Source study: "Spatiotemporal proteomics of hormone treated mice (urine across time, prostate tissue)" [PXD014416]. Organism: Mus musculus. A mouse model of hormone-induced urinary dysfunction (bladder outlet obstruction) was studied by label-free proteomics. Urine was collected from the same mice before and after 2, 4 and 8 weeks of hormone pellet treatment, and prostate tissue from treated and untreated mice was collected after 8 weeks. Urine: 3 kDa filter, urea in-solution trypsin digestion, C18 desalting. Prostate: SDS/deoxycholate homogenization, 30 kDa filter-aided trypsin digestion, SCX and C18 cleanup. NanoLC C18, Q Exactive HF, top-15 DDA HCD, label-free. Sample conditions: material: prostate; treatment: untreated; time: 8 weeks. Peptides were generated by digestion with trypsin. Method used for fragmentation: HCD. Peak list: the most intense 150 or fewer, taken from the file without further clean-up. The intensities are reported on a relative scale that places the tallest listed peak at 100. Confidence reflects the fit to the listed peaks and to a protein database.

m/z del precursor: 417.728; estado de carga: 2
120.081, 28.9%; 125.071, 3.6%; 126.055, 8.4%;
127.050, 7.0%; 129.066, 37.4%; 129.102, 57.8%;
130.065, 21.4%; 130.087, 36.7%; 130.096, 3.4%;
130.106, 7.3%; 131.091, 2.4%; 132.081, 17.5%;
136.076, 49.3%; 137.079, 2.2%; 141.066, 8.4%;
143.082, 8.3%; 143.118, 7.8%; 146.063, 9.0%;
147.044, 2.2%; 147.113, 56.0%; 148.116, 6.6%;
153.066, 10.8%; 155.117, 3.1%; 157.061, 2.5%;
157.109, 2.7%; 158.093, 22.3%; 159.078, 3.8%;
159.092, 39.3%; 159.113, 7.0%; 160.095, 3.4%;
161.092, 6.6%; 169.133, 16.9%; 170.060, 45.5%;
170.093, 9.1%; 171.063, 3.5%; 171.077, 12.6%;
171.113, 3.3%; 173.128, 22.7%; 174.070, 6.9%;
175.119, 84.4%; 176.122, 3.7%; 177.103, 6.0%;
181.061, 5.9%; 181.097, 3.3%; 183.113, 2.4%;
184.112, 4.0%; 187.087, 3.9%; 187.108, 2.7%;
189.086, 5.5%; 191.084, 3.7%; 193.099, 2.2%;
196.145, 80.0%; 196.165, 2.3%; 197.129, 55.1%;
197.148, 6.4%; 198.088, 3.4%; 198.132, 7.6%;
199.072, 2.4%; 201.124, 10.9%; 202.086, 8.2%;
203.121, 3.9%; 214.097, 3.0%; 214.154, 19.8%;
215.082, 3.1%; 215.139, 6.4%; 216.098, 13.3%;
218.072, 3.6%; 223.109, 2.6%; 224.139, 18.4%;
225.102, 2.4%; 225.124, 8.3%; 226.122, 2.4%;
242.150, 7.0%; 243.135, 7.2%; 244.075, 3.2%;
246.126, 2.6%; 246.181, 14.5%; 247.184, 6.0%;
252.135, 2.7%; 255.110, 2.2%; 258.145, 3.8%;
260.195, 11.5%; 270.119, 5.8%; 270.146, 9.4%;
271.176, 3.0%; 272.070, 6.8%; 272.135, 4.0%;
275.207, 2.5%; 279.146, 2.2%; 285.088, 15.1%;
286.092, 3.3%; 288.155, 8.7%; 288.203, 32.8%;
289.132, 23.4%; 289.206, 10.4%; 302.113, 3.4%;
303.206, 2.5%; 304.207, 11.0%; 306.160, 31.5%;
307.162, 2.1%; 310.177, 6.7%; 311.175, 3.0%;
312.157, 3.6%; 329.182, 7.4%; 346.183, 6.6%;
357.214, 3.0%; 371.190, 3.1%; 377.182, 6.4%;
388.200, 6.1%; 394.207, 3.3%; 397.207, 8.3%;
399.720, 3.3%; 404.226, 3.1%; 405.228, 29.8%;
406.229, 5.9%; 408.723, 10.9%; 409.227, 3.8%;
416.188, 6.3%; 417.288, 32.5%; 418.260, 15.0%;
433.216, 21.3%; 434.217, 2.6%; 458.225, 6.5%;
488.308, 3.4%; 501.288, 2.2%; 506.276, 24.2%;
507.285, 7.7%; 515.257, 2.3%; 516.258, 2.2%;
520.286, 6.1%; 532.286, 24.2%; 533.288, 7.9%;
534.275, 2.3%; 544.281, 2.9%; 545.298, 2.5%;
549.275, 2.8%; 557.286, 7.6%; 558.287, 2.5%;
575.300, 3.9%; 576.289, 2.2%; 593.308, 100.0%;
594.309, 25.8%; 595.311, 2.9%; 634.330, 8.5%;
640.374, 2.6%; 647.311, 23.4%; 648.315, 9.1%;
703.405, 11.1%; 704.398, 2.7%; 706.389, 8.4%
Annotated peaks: y_5+ (593.308) | y_1+ (175.119) | y_2+ (306.160) | y_3+ (405.228) | y_5+ iso1 (594.309) | y_4+ (506.276) | y_2-NH3+ (289.132) | y_1-NH3+ (158.093) | a_2+ (214.154) | b_2-H2O+ (224.139) | precursor-H2O++ (408.723) | y_5-H2O++ (288.155) | y_6+ (706.389) | b_2-NH3+ (225.124) | b_3+ (329.182) | b_2+ (242.150) | y_3-NH3+ (388.200) | y_3+ iso1 (406.229) | y_5-H2O+ (575.300) | precursor-H2O++ iso1 (409.227) | y_1+ iso1 (176.122) | b_3-NH3+ (312.157) | b_3-H2O+ (311.175) | y_5+ iso2 (595.311) | y_1-H2O+ (157.109) | y_2+ iso1 (307.162)
Rank 1: QLSTVMR - 0.99
Molecular formula: C34H63N11O11S | Calculated monoisotopic mass: 833.4429 Da | Residues the ladder does not order: none